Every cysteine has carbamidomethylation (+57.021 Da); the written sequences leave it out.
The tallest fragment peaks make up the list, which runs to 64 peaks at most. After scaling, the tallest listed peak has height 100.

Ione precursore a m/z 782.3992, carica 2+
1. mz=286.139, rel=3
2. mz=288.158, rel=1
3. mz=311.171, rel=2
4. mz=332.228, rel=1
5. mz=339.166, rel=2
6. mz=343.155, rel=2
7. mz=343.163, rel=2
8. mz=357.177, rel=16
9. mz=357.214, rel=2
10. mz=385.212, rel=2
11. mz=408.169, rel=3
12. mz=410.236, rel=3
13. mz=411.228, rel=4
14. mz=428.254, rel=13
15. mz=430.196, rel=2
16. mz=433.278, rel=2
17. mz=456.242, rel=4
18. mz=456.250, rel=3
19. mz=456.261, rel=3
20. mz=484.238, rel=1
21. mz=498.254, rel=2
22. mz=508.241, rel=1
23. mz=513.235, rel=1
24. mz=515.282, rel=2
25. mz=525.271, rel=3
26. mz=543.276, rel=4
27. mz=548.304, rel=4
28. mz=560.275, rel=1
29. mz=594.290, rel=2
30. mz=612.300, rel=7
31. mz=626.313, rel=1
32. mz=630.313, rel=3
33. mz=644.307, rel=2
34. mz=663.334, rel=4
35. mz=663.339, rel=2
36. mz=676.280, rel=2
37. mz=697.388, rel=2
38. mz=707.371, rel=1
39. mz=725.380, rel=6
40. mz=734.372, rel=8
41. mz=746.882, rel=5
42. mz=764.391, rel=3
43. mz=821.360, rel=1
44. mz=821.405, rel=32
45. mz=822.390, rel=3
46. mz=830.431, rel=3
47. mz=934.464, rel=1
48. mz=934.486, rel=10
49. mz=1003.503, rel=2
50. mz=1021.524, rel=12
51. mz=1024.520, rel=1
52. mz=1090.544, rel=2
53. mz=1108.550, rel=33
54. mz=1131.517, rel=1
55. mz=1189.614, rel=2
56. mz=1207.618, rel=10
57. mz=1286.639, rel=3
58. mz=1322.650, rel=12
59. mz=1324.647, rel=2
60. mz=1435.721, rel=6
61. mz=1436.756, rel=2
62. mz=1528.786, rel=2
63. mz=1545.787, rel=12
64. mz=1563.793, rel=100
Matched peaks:
332.228  y3 +KGK
433.278  y4 +T
548.304  y5 +D
663.334  y6 +D
734.372  y7 +A
821.405  y8 +S
934.486  y9 +I
1021.524  y10 +S
1108.550  y11 +S
1207.618  y12 +V
1322.650  y13 +N[Deamidated]
1435.721  y14 +L
746.882  y15++ +G
357.177  b4
456.242  b5 +V
543.276  b6 +S
630.313  b7 +S
830.431  b9 +IS
1131.517  b12 +ADD
1003.503  y10-H2O
1090.544  y11-H2O
1189.614  y12-H2O
339.166  b4-H2O
525.271  b6-H2O
612.300  b7-H2O
725.380  b8-H2O
428.254  a5
515.282  a6
1563.793  p
286.139  int(GLN[Deamidated])
288.158  int(SSI)
385.212  int(GLN[Deamidated]V)
Possible peptides: {"AGLN[Deamidated]VSSISADDTKGK": "near certain, 99%"}
Mods: deamidation on N4
Error: +3.2 ppm
Matched intensity: 81%
Backbone bonds with an ion: 13 of 15
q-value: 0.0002
Neutral mass: 1562.784 Da
Order not shown by the fragments: K14-K16

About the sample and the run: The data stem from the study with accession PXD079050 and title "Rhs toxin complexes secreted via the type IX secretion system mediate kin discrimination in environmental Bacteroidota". The sample under study is from Chryseobacterium nematophagum. Sample details: material: culture supernatant (secreted proteins); time: overnight culture; extract: TCA precipitation. Proteolysis: trypsin. Run on timsTOF HT.